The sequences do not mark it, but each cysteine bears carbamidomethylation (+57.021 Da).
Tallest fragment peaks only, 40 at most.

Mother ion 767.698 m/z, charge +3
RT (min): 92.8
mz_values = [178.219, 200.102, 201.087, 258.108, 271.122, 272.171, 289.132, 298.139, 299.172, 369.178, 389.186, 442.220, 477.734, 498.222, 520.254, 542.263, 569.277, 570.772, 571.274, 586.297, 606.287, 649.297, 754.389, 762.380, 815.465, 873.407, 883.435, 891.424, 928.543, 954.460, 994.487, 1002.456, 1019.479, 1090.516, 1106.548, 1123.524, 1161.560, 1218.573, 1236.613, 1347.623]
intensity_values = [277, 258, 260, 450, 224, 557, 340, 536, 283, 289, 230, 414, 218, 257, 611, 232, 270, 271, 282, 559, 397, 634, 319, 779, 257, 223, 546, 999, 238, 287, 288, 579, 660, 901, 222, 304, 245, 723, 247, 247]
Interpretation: CKPSLPAEAEGAAQELENQMK
Confidence: 0.99
Alternative assignments: none found
Modifications: only the fixed ones
Chemical formula: C95H157N27O35S2
Backbone bonds with an ion: 13 of 20
Measured neutral mass: 2300.072 Da
Order not shown by the fragments: C1-K2, P3-L5, P6-A7, N18-K21
Interpreted peaks:
int. AQ 200.102
int. AE 201.087
int. QE 258.108
b2-H2O 271.122
b2 289.132
int. PAE 298.139
int. PAEA 369.178
y3-NH3 389.186
b8^2 442.220
b9^2 477.734
int. PAEAE 498.222
y4 520.254
b10^2 542.263
b5-NH3 569.277
b11^2 570.772
b11^2 13C 571.274
b5 586.297
b12^2 606.287
y5 649.297
b7 754.389
y6 762.380
y7-H2O 873.407
b8 883.435
y7 891.424
b9 954.460
y8-NH3 1002.456
y8 1019.479
y9 1090.516
y10 1161.560
y11 1218.573
y12 1347.623

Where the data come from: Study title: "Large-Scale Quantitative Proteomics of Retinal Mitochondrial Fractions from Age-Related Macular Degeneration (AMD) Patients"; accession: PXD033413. Organism of origin: Homo sapiens. The sample: material: retinal pigment epithelium, organelle-enriched fraction; clinical group: no AMD (Minnesota Grading System stage 1). The proteins underwent trypsin digestion. Recorded on Orbitrap Fusion Lumos.